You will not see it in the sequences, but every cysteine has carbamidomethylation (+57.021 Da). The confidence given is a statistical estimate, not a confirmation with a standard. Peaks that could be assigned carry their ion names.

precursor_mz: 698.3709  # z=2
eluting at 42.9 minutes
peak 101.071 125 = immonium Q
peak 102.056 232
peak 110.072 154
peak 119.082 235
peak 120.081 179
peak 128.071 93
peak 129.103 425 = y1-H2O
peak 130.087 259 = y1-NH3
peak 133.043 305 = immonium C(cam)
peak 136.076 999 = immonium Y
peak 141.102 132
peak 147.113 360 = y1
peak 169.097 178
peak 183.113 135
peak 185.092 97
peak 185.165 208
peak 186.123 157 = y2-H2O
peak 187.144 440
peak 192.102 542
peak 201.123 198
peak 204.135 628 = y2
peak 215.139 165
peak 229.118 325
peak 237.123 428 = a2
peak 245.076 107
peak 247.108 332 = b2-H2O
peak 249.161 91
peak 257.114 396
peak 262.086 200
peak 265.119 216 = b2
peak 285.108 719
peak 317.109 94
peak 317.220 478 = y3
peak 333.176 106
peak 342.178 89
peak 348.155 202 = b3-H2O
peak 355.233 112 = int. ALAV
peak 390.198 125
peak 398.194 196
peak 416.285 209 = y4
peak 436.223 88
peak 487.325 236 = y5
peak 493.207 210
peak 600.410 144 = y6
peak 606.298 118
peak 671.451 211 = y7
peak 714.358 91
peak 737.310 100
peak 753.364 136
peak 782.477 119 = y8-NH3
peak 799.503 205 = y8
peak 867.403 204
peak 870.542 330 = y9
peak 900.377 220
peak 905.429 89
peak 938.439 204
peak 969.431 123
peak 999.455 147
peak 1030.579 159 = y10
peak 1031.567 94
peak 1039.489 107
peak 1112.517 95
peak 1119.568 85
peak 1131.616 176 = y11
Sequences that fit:
1. YTTCAQALAVIGK [high]
PTMs: only the fixed ones
Molecular formula: C61H102N16O19S
Mass error: +3.2 ppm
Stretches of unproven order: Y1-T2
Probable co-eluting peptide: LDETANFLCADK/2 at m/z 698.83, with b2 229.118 | y3 333.176 | y4 493.207 | y6 753.364 | y7 867.403 | y8 938.439 | y9 1039.489

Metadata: Enzymatic digestion was performed using trypsin. Note that fragmentation was by HCD.